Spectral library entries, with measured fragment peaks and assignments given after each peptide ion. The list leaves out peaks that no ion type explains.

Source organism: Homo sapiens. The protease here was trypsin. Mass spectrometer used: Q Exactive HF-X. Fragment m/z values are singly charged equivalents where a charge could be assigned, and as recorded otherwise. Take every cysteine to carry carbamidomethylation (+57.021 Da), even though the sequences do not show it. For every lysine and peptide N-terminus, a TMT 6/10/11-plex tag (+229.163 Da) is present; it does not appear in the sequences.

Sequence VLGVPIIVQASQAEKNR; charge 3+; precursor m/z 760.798
101.071	6	imm Q
175.119	15	y1
230.170	57	whole tag
301.244	10	a1
323.713	4	y3^2+
324.228	6	int(PII)
329.239	18	b1
442.323	9	b2
499.344	22	b3
570.418	9	a4
598.413	44	b4
695.466	10	b5
808.550	24	b6
921.634	12	b7
1061.597	8	y7
1132.628	14	y8
1243.661	5	y9-17
1260.686	15	y9
1359.756	19	y10
1472.839	8	y11
1682.976	43	y13
1839.069	4	y15
1952.152	6	y16
2280.384	100	precursor
P(correct): 99%

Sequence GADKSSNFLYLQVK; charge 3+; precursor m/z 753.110
101.071	5	imm Q
120.081	9	imm F
136.076	13	imm Y
230.170	65	whole tag
242.150	5	int(LQ)
249.160	5	int(LY-28)
277.155	5	int(LY)
287.192	4	b1
358.229	4	b2
376.276	65	y1
473.256	29	b3
475.344	37	y2
585.394	5	y3-18
586.376	11	y3-17
603.403	33	y3
716.487	33	y4
830.517	4	b4
879.551	32	y5
917.550	4	b5
976.584	4	a6
992.634	9	y6
1004.577	9	b6
1090.627	16	a7
1100.613	4	b7-18
1118.621	69	b7
1237.695	84	a8
1265.690	100	b8
1350.779	32	a9
1378.775	89	b9
1513.843	16	a10
1541.838	61	b10
1654.924	21	b11
1782.980	13	b12
2257.320	91	precursor
P(correct): 99%

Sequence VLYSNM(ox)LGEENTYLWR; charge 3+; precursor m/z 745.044
102.055	8	imm E
136.076	32	imm Y
158.092	9	y1-17
159.092	15	imm W
175.119	50	y1
230.170	100	whole tag
329.238	14	b1
442.323	19	b2
605.386	13	b3
806.456	35	b5
852.439	8	y6
953.496	10	b6
1167.544	15	y9
P(correct): 95%